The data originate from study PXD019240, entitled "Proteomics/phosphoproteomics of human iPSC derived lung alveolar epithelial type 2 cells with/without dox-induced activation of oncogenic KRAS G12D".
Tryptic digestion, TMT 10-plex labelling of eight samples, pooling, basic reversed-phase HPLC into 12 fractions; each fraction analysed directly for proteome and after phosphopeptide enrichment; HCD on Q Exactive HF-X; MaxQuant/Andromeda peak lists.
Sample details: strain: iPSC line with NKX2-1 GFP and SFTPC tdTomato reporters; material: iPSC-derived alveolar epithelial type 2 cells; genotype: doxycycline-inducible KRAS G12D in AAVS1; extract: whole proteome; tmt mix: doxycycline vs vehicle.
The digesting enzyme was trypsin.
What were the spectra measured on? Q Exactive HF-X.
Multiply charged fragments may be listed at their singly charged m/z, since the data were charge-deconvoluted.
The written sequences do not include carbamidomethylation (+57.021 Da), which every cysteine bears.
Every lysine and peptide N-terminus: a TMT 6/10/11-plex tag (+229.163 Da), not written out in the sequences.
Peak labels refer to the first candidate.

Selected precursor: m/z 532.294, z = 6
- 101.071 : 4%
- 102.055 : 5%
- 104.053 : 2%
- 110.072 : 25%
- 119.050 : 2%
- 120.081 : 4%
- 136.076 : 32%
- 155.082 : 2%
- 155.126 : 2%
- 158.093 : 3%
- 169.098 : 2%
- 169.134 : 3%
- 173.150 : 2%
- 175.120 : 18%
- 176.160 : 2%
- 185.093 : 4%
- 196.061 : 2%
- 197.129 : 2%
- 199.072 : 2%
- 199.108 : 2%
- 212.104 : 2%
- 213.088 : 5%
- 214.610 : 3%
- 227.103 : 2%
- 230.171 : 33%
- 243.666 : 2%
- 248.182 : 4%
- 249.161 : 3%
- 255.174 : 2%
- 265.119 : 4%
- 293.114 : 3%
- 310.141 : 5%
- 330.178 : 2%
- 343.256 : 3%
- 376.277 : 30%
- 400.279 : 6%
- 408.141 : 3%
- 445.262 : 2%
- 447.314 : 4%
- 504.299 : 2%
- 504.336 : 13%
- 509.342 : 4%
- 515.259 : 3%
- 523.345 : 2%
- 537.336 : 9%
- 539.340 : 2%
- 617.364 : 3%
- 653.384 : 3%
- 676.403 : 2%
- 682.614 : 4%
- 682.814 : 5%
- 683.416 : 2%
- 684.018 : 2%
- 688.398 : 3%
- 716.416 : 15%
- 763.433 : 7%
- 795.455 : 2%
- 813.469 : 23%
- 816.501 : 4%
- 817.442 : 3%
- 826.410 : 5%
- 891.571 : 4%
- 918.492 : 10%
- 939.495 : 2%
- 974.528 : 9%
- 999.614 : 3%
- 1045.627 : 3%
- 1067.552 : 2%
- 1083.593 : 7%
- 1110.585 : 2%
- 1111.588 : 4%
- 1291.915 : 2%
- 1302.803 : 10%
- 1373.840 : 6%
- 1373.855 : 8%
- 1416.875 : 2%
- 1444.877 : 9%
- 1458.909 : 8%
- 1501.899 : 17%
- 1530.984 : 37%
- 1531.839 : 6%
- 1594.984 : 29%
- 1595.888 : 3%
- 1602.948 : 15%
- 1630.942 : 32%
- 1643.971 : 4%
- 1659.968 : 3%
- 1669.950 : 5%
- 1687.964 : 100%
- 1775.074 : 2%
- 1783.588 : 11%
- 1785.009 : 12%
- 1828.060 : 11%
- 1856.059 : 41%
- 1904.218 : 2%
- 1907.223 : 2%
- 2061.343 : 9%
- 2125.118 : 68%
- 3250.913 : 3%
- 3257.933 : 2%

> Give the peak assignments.
376.277: y1+ +K, 504.336: y2+ +Q, 716.416: y4+ +PD, 813.469: y5+ +P, 816.501: b3+ +KND, 1302.803: b5+ +KE, 1373.840: b6+ +A, 1444.877: b7+ +A, 1501.899: b8+ +G, 1630.942: b9+ +E, 1687.964: b10+ +G, 1785.009: b11+ +P, 1856.059: b12+ +A, 795.455: y5-H2O+, 1669.950: b10-H2O+, 1416.875: a7+, 1602.948: a9+, 1659.968: a10+, 1828.060: a12+, 155.082: int GP, 169.098: int PA, 185.093: int DP-CO, 213.088: int DP, 265.119: int YE-CO, 293.114: int YE, 310.141: int DPP, 408.141: int YED, 101.071: imm Q, 102.055: imm E, 136.076: imm Y, 230.171: intact tag

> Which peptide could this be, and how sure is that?
KNDKEAAGEGPALYEDPPDQK
Confidence in the match: 99%